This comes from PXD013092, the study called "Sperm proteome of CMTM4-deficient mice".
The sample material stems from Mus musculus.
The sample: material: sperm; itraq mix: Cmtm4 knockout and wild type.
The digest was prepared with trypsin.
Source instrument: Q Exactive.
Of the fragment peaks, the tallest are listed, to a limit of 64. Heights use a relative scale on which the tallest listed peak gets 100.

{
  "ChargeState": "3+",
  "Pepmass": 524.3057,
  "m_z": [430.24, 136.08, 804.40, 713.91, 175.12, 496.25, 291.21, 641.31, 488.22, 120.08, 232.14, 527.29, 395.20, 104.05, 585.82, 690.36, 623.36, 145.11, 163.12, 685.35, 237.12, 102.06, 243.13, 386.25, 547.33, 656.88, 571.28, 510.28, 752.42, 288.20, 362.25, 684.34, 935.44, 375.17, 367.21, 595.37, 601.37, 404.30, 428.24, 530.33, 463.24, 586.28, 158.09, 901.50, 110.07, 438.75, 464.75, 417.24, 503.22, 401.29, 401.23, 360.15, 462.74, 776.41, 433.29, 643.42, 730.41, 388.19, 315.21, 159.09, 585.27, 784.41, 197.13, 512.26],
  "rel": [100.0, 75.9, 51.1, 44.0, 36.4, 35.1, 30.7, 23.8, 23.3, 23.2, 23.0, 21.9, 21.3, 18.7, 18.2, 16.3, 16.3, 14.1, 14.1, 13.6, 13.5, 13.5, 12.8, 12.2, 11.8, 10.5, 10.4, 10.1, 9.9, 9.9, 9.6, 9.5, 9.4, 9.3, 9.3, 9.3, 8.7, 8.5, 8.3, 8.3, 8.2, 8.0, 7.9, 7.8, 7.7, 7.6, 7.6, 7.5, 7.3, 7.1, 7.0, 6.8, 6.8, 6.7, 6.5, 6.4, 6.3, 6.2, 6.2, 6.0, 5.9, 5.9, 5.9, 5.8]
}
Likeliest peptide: (+144.10)-NAALREELELLR
Reliability: strong
Next best: none
Monoisotopic mass: 1569.8960 Da
Precursor mass error: -0.5 ppm
Backbone bonds with an ion: 8 of 11
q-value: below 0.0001
Protein match: Outer dynein arm-docking complex subunit 1 (Odad1, Q3UX62)
Residues: 137-148
Organism: Mus musculus
Precursor neutral mass: 1569.895 Da
Residues whose order the peaks leave open: L4-R5
Labelled peaks: 175.12: y1, 288.20: y2, 401.29: y3, 530.33: y4, 643.42: y5, 901.50: y7, 656.88: y11^2, 401.23: b3, 464.75: b7^2, 585.82: b9^2, 158.09: y1-NH3, 102.06: imm(E), 145.11: intact tag